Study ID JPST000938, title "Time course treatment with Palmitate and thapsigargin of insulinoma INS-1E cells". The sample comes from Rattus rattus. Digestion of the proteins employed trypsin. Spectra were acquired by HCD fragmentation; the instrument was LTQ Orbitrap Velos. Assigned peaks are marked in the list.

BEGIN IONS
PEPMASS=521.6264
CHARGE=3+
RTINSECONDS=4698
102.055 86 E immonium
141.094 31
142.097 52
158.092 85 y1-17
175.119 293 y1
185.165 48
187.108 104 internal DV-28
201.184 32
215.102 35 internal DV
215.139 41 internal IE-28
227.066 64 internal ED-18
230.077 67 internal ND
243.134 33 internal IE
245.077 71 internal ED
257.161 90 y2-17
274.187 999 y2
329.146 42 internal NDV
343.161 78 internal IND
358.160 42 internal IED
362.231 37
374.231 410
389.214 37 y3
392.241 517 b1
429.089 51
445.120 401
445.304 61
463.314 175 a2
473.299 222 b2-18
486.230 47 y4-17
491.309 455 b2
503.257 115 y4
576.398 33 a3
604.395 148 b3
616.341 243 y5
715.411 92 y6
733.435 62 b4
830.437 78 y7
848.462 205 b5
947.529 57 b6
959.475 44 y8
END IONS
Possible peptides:
* (+304.21)-SVIEDVINDVR (prob. 0.99)
PTMs: an iTRAQ 8-plex tag on the N-terminus
Mass error: -2.9 ppm
Protein match: Transcription initiation factor IIA subunit 1 (Gtf2a1, O08949)
Residues: 16-26
Residues the ladder does not order: none